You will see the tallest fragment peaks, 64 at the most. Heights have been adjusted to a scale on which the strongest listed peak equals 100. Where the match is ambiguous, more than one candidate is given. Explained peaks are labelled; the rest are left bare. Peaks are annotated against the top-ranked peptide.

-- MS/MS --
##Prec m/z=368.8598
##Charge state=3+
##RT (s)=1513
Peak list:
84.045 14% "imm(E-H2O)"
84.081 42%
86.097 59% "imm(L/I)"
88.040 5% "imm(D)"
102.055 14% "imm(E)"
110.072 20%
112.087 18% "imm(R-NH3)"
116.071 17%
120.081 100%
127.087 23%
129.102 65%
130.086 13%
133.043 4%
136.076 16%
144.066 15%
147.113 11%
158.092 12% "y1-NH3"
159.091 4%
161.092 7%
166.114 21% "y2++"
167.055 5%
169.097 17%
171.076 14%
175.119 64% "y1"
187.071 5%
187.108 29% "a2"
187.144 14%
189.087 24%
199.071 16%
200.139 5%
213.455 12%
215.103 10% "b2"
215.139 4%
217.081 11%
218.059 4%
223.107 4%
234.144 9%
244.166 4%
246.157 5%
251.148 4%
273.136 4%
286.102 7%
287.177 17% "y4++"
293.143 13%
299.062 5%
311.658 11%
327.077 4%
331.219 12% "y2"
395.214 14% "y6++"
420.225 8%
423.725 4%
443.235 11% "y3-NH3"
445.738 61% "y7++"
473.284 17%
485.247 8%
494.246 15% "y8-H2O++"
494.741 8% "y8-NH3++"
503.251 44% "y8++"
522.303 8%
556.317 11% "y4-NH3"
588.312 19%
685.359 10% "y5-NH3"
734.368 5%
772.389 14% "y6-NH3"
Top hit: VDTSELERR
Probability correct: 0.99
Next best: none
Calculated monoisotopic mass: 1103.5571 Da; Mass error: +0.4 ppm; Share of listed intensity explained: 43%; Cleavages seen: 6 of 8; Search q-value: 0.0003; Species: Dreissena polymorpha

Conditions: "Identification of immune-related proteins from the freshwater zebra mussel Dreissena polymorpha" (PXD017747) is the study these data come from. Material from Dreissena polymorpha was analysed. The enzyme used for digestion was trypsin. Mass spectrometer: Q Exactive HF.